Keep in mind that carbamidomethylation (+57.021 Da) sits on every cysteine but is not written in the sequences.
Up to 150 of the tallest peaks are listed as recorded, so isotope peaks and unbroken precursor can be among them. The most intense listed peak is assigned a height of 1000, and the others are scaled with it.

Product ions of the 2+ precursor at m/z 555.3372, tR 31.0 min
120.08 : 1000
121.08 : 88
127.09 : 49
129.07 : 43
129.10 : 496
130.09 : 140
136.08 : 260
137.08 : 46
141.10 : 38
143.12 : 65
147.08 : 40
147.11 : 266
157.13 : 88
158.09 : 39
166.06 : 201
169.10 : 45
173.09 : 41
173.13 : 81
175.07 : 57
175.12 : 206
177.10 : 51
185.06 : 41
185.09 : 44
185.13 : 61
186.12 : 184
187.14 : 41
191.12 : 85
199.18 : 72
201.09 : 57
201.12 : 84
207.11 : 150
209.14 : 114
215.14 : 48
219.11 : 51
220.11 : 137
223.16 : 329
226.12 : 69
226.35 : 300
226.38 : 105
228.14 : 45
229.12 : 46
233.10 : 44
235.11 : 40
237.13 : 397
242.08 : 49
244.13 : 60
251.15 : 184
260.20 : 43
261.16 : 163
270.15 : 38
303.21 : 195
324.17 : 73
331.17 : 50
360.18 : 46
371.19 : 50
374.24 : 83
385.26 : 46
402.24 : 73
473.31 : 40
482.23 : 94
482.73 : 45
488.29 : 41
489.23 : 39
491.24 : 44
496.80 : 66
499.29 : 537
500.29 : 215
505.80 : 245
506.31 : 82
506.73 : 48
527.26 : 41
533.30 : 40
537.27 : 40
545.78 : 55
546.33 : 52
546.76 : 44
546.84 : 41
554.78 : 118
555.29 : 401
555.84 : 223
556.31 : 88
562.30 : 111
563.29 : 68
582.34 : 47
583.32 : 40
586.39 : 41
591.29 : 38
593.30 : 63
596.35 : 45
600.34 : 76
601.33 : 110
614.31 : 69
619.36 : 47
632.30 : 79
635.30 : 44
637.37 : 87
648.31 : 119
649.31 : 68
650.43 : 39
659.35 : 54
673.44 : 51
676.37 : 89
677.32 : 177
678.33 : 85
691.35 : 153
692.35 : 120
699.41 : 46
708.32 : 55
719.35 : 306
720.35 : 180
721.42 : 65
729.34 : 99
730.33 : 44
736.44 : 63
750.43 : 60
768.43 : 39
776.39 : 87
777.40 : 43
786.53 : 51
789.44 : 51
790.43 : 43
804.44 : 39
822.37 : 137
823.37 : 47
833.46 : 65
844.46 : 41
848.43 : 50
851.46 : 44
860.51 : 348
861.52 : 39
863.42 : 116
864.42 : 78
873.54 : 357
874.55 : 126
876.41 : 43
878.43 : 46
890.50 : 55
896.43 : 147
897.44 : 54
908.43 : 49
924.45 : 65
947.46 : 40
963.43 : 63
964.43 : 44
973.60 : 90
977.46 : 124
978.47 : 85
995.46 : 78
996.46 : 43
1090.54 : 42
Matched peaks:
mz,ion
147.11,y1
261.16,y2
374.24,y3
473.31,y4
873.54,y8
505.80,y9^2
237.13,b2
324.17,b3
637.37,b6
736.44,b7
129.10,y1-H2O
130.09,y1-NH3
244.13,y2-NH3
496.80,y9-H2O^2
619.36,b6-H2O
209.14,a2
546.33,precursor-H2O^2
506.31,y9^2 13C
546.84,precursor-H2O^2 13C
874.55,y8 13C
Peptide matches:
* VHSLSLVLNK (confidence 99%)
Molecular formula: C50H88N14O14; Precursor mass error: -0.5 ppm; Bond coverage: 7 of 9; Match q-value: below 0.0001; Protein match: Intermembrane lipid transfer protein VPS13D (VPS13D, Q5THJ4); Protein positions: 1879-1888; Precursor neutral mass: 1108.660 Da; Order not fixed by the main ion series: L4-L6

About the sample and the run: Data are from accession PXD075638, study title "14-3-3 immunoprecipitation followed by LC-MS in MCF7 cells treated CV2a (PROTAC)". Organism of origin: Homo sapiens. The sample: strain: MCF7; material: cells; extract: pan-14-3-3 immunoprecipitation. Enzyme used for proteolysis: trypsin. Recorded with HCD fragmentation (instrument: Orbitrap Exploris 480).